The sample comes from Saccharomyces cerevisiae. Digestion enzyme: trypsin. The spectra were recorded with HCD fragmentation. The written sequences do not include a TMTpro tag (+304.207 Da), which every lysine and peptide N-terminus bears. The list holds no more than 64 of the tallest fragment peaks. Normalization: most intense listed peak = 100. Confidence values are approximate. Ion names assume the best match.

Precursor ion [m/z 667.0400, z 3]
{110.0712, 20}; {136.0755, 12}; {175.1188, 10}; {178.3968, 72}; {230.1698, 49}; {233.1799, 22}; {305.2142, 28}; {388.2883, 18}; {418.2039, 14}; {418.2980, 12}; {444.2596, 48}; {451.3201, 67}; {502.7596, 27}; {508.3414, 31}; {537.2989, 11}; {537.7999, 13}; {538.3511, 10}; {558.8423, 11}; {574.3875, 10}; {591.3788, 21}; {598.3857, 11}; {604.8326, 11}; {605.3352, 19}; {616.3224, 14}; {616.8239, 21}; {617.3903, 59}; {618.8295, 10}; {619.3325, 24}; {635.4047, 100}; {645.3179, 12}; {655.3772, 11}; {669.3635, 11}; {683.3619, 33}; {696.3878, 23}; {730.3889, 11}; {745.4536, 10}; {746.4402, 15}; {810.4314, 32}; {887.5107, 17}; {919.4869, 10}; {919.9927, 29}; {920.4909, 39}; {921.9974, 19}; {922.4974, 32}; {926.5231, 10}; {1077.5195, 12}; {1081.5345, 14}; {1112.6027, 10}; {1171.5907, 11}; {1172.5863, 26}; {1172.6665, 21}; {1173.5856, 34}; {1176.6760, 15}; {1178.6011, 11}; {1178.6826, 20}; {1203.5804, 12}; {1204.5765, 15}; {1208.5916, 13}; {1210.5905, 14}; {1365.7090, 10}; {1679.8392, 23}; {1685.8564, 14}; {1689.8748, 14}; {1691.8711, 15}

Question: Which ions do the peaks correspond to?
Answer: 451.32 [y1 +K]; 508.34 [y2 +G]; 655.38 [y3 +M(+15.99)]; 696.39 [b3 +YLD]; 810.43 [b4 +N]; 502.76 [b6²⁺ +HG]; 616.32 [b8²⁺ +LN]; 591.38 [y3-CH4SO]; 110.07 [H immonium]; 136.08 [Y immonium]; 305.21 [cleaved tag]

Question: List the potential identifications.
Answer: YLDNHGLNIM(+15.99)GK
Posterior probability: 0.90

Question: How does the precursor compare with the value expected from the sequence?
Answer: The calculated m/z comes out at 667.0357, for an error of +6.4 ppm.

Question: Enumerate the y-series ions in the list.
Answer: y1, y2 and y3.

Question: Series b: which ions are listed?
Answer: b3, b4, b6 and b8.

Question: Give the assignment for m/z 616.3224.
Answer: The peak at m/z 616.3224 comes from b8²⁺, that is, the first 8 residues (YLDNHGLN), charge 2+.